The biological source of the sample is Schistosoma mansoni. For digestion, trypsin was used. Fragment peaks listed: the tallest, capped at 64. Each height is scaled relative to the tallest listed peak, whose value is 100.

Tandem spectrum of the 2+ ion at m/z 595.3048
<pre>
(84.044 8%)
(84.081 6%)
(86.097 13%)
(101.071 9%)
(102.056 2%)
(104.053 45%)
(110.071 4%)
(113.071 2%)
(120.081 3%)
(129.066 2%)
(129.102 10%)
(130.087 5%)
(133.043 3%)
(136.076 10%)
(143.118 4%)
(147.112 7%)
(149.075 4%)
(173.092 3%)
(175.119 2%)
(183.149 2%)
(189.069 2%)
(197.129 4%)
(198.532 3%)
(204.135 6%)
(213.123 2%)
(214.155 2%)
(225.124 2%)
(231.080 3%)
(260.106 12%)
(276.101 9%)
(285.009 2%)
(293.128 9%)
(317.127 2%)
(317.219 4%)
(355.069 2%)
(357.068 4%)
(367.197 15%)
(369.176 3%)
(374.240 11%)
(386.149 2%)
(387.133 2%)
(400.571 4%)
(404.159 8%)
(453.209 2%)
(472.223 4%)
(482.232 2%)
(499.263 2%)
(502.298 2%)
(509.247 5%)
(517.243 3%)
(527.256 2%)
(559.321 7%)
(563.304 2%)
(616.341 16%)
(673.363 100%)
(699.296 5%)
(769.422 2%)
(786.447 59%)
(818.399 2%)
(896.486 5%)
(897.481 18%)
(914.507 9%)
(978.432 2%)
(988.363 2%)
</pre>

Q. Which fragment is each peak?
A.
* 147.112 = y1
* 317.219 = y3
* 374.240 = y4
* 502.298 = y5
* 559.321 = y6
* 616.341 = y7
* 673.363 = y8
* 786.447 = y9
* 914.507 = y10
* 276.101 = b3
* 404.159 = b4
* 517.243 = b5
* 129.102 = y1-H2O
* 130.087 = y1-NH3
* 769.422 = y9-NH3
* 897.481 = y10-NH3
* 386.149 = b4-H2O
* 387.133 = b4-NH3
* 189.069 = GM internal
* 260.106 = MQ internal
* 317.127 = GMQ internal
* 84.044 = imm(Q-NH3)
* 84.081 = imm(K-NH3)
* 86.097 = imm(L/I)
* 101.071 = imm(Q)
* 104.053 = imm(M)

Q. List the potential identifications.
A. SGMQLGGGQGGLK
Estimated probability: 0.99